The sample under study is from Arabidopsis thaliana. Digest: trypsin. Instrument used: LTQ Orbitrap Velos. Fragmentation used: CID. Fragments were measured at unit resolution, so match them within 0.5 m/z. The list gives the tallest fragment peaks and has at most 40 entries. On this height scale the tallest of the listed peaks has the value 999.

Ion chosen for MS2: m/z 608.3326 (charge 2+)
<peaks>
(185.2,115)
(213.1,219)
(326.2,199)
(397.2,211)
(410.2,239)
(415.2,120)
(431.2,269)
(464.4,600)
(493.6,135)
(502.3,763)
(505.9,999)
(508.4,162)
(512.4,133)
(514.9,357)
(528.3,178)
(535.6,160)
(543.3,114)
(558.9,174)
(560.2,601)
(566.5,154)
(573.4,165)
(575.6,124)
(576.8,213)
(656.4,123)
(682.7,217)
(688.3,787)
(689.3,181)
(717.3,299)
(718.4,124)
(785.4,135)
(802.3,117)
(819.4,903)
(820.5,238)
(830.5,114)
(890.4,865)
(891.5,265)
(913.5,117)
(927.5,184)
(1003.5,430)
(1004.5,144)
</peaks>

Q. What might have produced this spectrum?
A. VLLAMQEQQR (99%)

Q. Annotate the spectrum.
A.
| m/z | ion |
|---|---|
| 185.2 | a2 |
| 213.1 | b2 |
| 326.2 | b3 |
| 397.2 | b4 |
| 410.2 | y6^2+ |
| 431.2 | y3 |
| 502.3 | y8^2+ |
| 528.3 | b5 |
| 543.3 | y4-17 |
| 558.9 | y9^2+ |
| 560.2 | y4 |
| 656.4 | b6 |
| 688.3 | y5 |
| 689.3 | y5 iso1 |
| 785.4 | b7 |
| 802.3 | y6-17 |
| 819.4 | y6 |
| 820.5 | y6 iso1 |
| 890.4 | y7 |
| 891.5 | y7 iso1 |
| 913.5 | b8 |
| 1003.5 | y8 |
| 1004.5 | y8 iso1 |

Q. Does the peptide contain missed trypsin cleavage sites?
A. It has none.

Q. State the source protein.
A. Transmembrane protein (At5g65250, A0A654GEA5), residues 245 to 254; number of other genes with the same peptide: 2.

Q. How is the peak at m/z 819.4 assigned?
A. m/z 819.4 is y6: the last 6 residues (MQEQQR), charge 1+.

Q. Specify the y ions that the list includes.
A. y3, y4, y5, y6, y7, y8 and y9.